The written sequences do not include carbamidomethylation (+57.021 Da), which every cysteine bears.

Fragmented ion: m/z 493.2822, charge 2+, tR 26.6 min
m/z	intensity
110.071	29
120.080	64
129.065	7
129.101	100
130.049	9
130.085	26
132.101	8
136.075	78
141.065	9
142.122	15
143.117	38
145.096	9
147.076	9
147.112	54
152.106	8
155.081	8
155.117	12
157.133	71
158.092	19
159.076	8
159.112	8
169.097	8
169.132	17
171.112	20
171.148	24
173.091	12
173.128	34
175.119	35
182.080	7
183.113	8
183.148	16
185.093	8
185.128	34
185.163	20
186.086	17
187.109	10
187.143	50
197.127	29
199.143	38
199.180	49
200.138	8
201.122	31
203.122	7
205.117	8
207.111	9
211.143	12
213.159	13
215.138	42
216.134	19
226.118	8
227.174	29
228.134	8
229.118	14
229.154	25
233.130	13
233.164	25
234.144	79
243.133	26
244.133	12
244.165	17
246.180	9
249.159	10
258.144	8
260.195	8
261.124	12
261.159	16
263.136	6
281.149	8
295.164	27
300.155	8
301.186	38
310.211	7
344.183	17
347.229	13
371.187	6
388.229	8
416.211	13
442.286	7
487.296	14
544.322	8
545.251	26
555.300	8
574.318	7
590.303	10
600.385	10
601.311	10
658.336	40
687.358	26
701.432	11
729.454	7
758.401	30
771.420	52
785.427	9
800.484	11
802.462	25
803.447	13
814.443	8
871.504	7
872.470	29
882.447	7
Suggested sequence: LTLIEDGPK
Confidence: secure, 99%
Modifications: none; Chemical formula: C44H76N10O15; Calculated monoisotopic mass: 984.5492 Da; Error: +0.7 ppm; Share of listed intensity explained: 26%; Bond coverage: 8 of 8; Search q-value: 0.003; Precursor neutral mass: 984.550 Da
Annotation:
ion	m/z
y1-H2O	129.101
y1-NH3	130.085
y1	147.112
a2	187.143
b2-H2O	197.127
b2	215.138
y2	244.165
y3	301.186
b3-H2O	310.211
y4	416.211
y5	545.251
y6	658.336
y7	771.420
y8	872.470

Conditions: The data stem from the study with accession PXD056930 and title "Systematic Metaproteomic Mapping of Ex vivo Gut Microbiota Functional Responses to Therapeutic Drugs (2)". Sample conditions: organism: human gut metagenome; material: feces (ex vivo cultured gut microbiota). Digest: trypsin. Mass spectrometer: Orbitrap Exploris 480. Fragmentation method: HCD.